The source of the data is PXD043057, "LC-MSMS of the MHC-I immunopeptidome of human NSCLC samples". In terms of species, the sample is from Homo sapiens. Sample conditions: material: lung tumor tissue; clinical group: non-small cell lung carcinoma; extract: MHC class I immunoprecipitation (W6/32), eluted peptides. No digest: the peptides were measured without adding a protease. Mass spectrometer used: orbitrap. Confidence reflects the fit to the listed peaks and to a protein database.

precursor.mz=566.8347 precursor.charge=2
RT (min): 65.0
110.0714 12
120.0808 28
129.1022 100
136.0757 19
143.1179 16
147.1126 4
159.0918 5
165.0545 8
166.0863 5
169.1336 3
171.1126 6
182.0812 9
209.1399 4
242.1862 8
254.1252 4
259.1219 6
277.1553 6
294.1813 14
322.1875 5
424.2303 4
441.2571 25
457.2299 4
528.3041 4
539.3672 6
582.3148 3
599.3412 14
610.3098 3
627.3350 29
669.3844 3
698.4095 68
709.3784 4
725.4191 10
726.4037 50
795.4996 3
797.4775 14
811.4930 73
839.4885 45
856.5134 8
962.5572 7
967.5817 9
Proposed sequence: AVNRWVLKF
Estimated confidence: very strong
Also possible: none close
Modifications: none
Calculated monoisotopic mass: 1131.6553 Da
Intensity explained: 64%
Protein: Telomeric repeat-binding factor 2 (TERF2, Q15554)
Species: Homo sapiens
Measured neutral mass: 1131.655 Da
Residues the ladder does not order: A1-V2, N3-R4
Fragment assignments: F immonium at 120.08, a2 at 143.12, W immonium at 159.09, y1 at 166.09, b2 at 171.11, y2-NH3 at 277.16, y2 at 294.18, b4-NH3 at 424.23, b4 at 441.26, NRW internal at 457.23, a5 at 599.34, b5-NH3 at 610.31, b5 at 627.34, a6 at 698.41, b6-NH3 at 709.38, b6 at 726.40, a7 at 811.49, b7 at 839.49, y7 at 962.56, b8 at 967.58